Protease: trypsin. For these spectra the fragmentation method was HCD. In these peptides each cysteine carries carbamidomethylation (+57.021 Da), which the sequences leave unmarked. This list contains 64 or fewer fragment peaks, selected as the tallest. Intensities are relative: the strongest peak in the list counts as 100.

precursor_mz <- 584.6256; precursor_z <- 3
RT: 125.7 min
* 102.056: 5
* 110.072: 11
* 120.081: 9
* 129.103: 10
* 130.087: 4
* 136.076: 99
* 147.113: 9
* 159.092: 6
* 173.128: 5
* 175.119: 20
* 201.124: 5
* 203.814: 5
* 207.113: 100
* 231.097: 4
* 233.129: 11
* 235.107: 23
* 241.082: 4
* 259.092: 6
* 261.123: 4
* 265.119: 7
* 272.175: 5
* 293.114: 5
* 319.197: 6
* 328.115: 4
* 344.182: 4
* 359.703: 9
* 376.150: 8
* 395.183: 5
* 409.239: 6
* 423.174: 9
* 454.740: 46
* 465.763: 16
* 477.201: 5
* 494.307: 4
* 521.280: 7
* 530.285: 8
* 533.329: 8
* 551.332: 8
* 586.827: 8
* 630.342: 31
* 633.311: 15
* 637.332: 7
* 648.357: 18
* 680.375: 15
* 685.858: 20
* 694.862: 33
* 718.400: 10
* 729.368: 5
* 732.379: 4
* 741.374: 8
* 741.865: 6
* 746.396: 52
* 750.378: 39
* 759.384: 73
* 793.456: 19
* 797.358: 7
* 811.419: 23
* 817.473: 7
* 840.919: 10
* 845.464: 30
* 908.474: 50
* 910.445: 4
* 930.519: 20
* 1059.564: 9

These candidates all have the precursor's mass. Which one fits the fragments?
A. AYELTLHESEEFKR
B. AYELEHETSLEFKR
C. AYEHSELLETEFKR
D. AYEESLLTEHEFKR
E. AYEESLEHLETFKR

(E)

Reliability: 0.99
Fragment annotation: [(207.113, "a2"), (136.076, "Imm-Y"), (759.384, "y12²⁺"), (750.378, "y12-H2O²⁺"), (694.862, "y11²⁺"), (630.342, "y10²⁺"), (235.107, "b2"), (175.119, "y1"), (930.519, "y7"), (685.858, "y11-H2O²⁺"), (793.456, "y6"), (465.763, "y7²⁺"), (680.375, "y5"), (110.072, "Imm-H"), (840.919, "y13²⁺"), (120.081, "Imm-F"), (1059.564, "y8"), (586.827, "y9²⁺"), (551.332, "y4"), (530.285, "y8²⁺"), (265.119, "int YE-CO"), (521.280, "y8-H2O²⁺"), (259.092, "int EE"), (102.056, "Imm-E"), (293.114, "int YE"), (201.124, "int SL"), (173.128, "int SL-CO"), (231.097, "int ET"), (344.182, "int LET"), (241.082, "int EE-H2O")]